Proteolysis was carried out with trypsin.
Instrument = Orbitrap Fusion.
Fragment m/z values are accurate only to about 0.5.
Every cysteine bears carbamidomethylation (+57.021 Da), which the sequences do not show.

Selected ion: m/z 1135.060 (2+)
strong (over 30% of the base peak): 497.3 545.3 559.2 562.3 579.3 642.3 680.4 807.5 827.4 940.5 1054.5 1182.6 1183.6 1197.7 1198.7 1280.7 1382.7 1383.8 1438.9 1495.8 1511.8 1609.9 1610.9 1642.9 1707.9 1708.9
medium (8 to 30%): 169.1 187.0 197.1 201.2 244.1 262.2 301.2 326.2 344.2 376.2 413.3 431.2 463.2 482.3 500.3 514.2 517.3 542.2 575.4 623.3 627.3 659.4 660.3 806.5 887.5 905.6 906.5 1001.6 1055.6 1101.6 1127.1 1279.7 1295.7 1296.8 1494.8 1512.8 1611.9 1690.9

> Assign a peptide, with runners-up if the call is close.
VSNFNPVESIQNLFTGSSSNK (confidence 0.99)

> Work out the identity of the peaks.
1707.9 y16 | 1197.7 b11-H2O | 1198.7 b11-H2O+i | 1382.7 y13 | 1182.6 y11 | 1708.9 y16+i | 1610.9 y15 | 680.4 y7 | 1511.8 y14 | 827.4 y8 | 1383.8 y13+i | 579.3 y6 | 562.3 b5 | 1054.5 y10 | 940.5 y9 | 1183.6 y11+i | 545.3 b5-NH3 | 642.3 b6-NH3 | 301.2 b3 | 1512.8 y14+i | 1611.9 y15+i | 659.4 b6 | 169.1 b2-H2O | 187.0 b2 | 887.5 b8 | 1295.7 y12 | 1690.9 b15 | 431.2 b4-NH3 | 244.1 y2-NH3 | 1494.8 y14-NH3 | 1055.6 y10+i

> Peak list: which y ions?
y6, y7, y8, y9, y10, y11, y12, y13, y14, y15 and y16.

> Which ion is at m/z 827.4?
Peak at m/z 827.4, assigned y8: the last 8 residues (FTGSSSNK), charge 1+.